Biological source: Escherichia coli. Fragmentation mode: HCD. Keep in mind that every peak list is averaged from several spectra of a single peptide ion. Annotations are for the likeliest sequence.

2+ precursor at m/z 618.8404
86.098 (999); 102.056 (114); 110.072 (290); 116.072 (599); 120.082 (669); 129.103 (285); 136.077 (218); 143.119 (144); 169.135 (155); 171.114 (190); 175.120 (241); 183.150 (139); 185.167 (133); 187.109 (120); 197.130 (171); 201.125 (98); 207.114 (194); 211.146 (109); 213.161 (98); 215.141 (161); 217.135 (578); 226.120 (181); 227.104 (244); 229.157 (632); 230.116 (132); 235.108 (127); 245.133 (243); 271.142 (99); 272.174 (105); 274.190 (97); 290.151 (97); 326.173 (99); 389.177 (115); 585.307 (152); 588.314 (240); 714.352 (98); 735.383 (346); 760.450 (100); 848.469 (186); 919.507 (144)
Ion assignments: 86.098 immonium L/I, 120.082 immonium F, 143.119 a2+, 171.114 b2+, 175.120 y1+, 290.151 y2+, 588.314 y5+, 735.383 y6+, 848.469 y7+, 919.507 y8+
Putative peptide: VAFALFGLQDR (99%)
PTMs: none; Elemental formula: C58H89N15O15; Calculated mass: 1235.6663 Da; Explained intensity: 36%; Organism: Escherichia coli